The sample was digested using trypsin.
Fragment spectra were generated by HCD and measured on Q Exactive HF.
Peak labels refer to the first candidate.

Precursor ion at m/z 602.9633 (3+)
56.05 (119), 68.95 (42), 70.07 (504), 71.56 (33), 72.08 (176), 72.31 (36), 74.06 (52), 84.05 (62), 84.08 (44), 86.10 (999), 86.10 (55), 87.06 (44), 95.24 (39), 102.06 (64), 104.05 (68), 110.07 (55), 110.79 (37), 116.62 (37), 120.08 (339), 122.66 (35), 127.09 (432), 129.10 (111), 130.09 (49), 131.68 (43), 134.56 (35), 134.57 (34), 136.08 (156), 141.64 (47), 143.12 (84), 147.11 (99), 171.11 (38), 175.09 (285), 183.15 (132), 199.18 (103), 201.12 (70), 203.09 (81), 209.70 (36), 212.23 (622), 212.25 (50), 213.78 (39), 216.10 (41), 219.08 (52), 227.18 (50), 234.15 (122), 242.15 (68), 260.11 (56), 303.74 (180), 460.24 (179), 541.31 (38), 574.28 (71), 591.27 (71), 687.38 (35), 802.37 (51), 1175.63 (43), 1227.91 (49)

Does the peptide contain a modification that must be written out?
Yes, it is modified: oxidation on M6.

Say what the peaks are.
147.11: y1, 74.06: y1++, 234.15: y2, 460.24: y4, 574.28: y5, 203.09: b2, 260.11: b3, 591.27: b6, 129.10: y1-H2O, 130.09: y1-NH3, 175.09: a2, 143.12: internal GI-CO, 171.11: internal GI, 219.08: internal AM(ox), 242.15: internal GIA, 70.07: immonium P, 84.05: immonium E-H2O, 84.08: immonium K-NH3, 86.10: immonium L/I, 87.06: immonium N, 102.06: immonium E, 104.05: immonium M, 120.08: immonium F

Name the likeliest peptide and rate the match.
AMGIAM(ox)FGPIDINPESK
Conf.: strong

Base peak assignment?
The peak at m/z 86.10 is the ion immonium L/I, which here means the immonium ion of leucine or isoleucine.